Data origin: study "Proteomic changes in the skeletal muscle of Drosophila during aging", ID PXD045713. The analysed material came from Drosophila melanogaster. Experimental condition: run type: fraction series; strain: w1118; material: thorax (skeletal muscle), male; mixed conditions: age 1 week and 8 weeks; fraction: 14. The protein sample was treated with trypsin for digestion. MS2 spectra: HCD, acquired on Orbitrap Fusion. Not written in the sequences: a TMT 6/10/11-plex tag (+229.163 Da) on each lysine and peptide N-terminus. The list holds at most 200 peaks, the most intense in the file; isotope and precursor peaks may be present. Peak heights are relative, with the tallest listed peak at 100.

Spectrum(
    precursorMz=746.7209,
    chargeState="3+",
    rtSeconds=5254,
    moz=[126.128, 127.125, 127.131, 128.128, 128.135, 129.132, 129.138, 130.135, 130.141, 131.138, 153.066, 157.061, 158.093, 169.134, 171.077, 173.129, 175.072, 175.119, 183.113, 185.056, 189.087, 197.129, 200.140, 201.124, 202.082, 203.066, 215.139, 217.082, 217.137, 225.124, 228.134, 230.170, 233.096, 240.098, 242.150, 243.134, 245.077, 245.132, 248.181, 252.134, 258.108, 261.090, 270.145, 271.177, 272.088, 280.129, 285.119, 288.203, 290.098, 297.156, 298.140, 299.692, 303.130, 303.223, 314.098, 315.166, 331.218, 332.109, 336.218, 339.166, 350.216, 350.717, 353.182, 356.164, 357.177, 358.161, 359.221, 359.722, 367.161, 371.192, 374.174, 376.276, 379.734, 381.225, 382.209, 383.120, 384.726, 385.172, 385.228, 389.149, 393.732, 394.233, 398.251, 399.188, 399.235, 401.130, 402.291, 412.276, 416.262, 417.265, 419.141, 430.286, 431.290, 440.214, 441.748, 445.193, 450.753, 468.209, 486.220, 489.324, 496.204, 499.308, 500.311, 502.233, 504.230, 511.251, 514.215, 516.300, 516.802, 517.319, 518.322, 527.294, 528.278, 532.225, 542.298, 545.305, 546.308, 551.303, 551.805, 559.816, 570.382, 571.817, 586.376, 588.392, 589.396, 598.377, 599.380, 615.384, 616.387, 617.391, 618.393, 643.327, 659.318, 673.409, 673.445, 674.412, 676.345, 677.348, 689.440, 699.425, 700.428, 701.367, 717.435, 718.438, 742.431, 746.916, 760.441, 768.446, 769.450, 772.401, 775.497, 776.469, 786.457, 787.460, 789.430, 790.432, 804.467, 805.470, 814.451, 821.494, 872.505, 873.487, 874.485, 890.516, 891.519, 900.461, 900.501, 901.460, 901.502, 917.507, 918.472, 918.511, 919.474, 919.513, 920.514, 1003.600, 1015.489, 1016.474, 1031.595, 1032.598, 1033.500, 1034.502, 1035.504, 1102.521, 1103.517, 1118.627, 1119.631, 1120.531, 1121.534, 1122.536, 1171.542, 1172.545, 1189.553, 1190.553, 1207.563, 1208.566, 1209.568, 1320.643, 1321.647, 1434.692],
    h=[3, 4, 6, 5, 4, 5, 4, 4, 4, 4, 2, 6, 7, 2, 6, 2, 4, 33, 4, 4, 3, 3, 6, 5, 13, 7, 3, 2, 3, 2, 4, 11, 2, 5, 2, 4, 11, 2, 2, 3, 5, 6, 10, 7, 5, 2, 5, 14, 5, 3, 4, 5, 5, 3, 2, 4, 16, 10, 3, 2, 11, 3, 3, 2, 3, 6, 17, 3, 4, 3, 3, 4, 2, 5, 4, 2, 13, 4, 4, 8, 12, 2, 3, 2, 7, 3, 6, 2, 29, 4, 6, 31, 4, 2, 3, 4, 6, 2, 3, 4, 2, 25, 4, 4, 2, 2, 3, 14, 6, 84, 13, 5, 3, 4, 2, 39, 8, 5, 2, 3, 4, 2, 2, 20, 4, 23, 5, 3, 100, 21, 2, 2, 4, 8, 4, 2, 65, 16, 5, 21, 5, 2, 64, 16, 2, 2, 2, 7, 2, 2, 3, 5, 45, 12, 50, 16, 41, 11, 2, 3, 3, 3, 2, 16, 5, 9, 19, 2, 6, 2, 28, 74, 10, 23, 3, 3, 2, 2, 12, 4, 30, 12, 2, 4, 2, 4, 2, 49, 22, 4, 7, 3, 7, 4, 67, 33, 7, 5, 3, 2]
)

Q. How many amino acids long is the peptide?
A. A total of 18 residues.

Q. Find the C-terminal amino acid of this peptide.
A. Arginine, R.

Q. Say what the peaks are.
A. 175.119 y1, 288.203 y2, 416.262 y3, 545.305 y4, 676.345 y5, 789.430 y6, 918.472 y7, 1033.500 y8, 1120.531 y9, 1207.563 y10, 1320.643 y11, 1434.692 y12, 331.218 b1, 430.286 b2, 517.319 b3, 616.387 b4, 717.435 b5, 804.467 b6, 918.511 b7, 1031.595 b8, 1118.627 b9, 158.093 y1-17, 271.177 y2-17, 398.251 y3-18, 399.235 y3-17, 527.294 y4-18, 528.278 y4-17, 659.318 y5-17, 772.401 y6-17, 900.461 y7-18, 1015.489 y8-18, 1016.474 y8-17, 1102.521 y9-18, 1189.553 y10-18, 412.276 b2-18, 499.308 b3-18, 598.377 b4-18, 699.425 b5-18, 786.457 b6-18, 900.501 b7-18, 303.223 a1, 402.291 a2, 489.324 a3, 588.392 a4, 689.440 a5, 776.469 a6, 890.516 a7, 1003.600 a8, 157.061 int(SS-18), 171.077 int(TS-18), 173.129 int(VT-28), 175.072 int(SS), 183.113 int(VT-18), 185.056 int(SD-18), 189.087 int(TS), 200.140 int(NL-28), 201.124 int(VT), 202.082 int(SN), 203.066 int(SD), 215.139 int(EL-28), 217.082 int(DE-28), 217.137 int(LM-28), 225.124 int(EL-18), 228.134 int(NL), 233.096 int(ME-28), 240.098 int(EQ-18), 242.150 int(QL), 243.134 int(EL), 245.077 int(DE), 245.132 int(LM), 258.108 int(EQ), 261.090 int(ME), 272.088 int(SSD-18), 285.119 int(TSN-18), 290.098 int(SSD), 297.156 int(SNL-18), 303.130 int(TSN), 314.098 int(SDE-18), 315.166 int(SNL), 332.109 int(SDE), 353.182 int(EQL-18), 356.164 int(ELM-18), 358.161 int(DEL), 371.192 int(EQL), 374.174 int(ELM), 389.149 int(MEQ), 419.141 int(SSDE), 445.193 int(SDEL), 502.233 int(LMEQ), 230.170 tag ion, 126.128 tag reporter, 127.125 tag reporter, 127.131 tag reporter, 128.128 tag reporter, 128.135 tag reporter, 129.132 tag reporter, 129.138 tag reporter, 130.135 tag reporter, 130.141 tag reporter, 131.138 tag reporter, 417.265 y3 isotope, 431.290 b2 isotope, 500.311 b3-18 isotope, 518.322 b3 isotope, 546.308 y4 isotope, 589.396 a4 isotope, 599.380 b4-18 isotope, 617.391 b4 isotope, 618.393 b4 2nd isotope, 677.348 y5 isotope, 700.428 b5-18 isotope, 718.438 b5 isotope, 787.460 b6-18 isotope, 790.432 y6 isotope, 805.470 b6 isotope, 891.519 a7 isotope, 901.460 y7-18 isotope, 901.502 b7-18 isotope, 919.474 y7 isotope, 919.513 b7 isotope, 920.514 b7 2nd isotope, 1032.598 b8 isotope, 1034.502 y8 isotope, 1035.504 y8 2nd isotope, 1103.517 y9-18 isotope, 1119.631 b9 isotope, 1121.534 y9 isotope, 1122.536 y9 2nd isotope, 1190.553 y10-18 isotope, 1208.566 y10 isotope, 1209.568 y10 2nd isotope, 1321.647 y11 isotope

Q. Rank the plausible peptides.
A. TVSVTSNLSSDELMEQLR
P(correct): 0.99

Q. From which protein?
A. Copper transport protein ATOX1 (Atox1, M9PD88), residues 41 to 58.